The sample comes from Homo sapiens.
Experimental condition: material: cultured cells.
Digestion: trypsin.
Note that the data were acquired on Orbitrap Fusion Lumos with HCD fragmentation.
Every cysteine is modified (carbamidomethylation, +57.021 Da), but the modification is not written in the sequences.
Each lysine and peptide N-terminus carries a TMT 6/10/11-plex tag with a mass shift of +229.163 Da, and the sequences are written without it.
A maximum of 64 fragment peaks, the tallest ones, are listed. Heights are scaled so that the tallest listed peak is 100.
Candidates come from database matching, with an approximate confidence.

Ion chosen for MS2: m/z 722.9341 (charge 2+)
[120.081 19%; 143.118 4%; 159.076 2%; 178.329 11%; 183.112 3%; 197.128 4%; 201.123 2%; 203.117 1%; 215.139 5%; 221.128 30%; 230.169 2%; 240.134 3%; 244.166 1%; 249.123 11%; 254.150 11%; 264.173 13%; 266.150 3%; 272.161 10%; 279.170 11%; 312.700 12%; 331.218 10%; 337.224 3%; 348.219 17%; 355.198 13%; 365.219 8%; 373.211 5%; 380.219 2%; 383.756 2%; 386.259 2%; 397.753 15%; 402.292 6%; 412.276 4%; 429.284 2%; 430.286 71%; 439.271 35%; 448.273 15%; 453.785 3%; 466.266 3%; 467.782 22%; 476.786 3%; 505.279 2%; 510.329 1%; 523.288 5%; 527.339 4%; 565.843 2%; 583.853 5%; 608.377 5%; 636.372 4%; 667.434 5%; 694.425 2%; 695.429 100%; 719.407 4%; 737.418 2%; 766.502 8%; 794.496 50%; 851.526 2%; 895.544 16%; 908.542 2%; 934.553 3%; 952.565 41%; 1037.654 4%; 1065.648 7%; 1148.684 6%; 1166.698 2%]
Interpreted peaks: y2 at 279.170, y3 at 380.219, b1 at 331.218, b2 at 430.286, b3 at 527.339, b5 at 695.429, b6 at 794.496, b7 at 895.544, b8 at 952.565, b9 at 1065.648, b10 at 1166.698, b2-H2O at 412.276, b8-H2O at 934.553, b10-H2O at 1148.684, a2 at 402.292, a5 at 667.434, a6 at 766.502, a9 at 1037.654, int. TG at 159.076, int. VT-H2O at 183.112, int. VP at 197.128, int. VT at 201.123, int. IT at 215.139, int. TF-CO at 221.128, int. TF at 249.123, int. AVT-H2O at 254.150, int. PPA at 266.150, int. AVT at 272.161, int. VPPA at 365.219, int. TGIT at 373.211, int. PPAVT at 466.266, int. PPAVTG at 523.288, immonium F at 120.081, intact tag at 230.169
Interpretation: TVPPAVTGITFL (99%)
Molecular formula: C66[13C]4H114N13[15N]O18 | Monoisotopic mass: 1443.8540 Da | Precursor mass error: -0.2 ppm | Bond coverage: 9 of 11 | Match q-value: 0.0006 | Organism: Homo sapiens | Peptide ends: one end was not made by the enzyme | Order not shown by the fragments: P4-A5, F11-L12